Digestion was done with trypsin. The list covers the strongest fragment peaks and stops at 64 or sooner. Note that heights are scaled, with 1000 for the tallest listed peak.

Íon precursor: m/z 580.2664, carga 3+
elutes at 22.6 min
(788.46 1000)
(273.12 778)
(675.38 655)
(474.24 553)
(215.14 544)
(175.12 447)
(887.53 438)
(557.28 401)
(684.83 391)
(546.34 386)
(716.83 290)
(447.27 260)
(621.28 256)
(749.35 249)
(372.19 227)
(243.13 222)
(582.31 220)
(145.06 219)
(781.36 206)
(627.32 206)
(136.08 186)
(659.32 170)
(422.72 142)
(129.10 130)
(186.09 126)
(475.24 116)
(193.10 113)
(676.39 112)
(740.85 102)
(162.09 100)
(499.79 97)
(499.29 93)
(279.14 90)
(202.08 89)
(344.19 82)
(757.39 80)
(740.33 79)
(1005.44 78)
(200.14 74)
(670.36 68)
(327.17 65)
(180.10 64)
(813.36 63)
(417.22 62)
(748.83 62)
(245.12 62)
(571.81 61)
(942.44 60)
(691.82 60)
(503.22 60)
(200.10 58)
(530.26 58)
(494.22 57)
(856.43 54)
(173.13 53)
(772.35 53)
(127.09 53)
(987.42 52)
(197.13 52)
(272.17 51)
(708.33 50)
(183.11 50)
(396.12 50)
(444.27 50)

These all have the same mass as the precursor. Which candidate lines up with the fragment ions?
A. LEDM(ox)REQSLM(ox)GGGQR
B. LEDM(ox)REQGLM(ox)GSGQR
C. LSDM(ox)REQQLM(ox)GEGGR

Final answer: A, LEDM(ox)REQSLM(ox)GGGQR. Matched b and y ions by option: 9 for A, 4 for B and 2 for C.

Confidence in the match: very high
Annotation: 175.12 y1, 417.22 y4, 474.24 y5, 621.28 y6, 748.83 y13(2+), 813.36 y14(2+), 243.13 b2, 1005.44 b8, 503.22 b8(2+), 557.28 y6-CH4SO, 670.36 y7-CH4SO, 757.39 y8-CH4SO, 716.83 y13-CH4SO(2+), 781.36 y14-CH4SO(2+), 987.42 b8-H2O, 494.22 b8-H2O(2+), 215.14 a2
Probable second peptide in the scan: SGQVLEVSGKR/2 at m/z 580.33, with 145.06 b2, 273.12 b3, 372.19 b4, 447.27 y4, 546.34 y5, 675.38 y6, 788.46 y7, 887.53 y8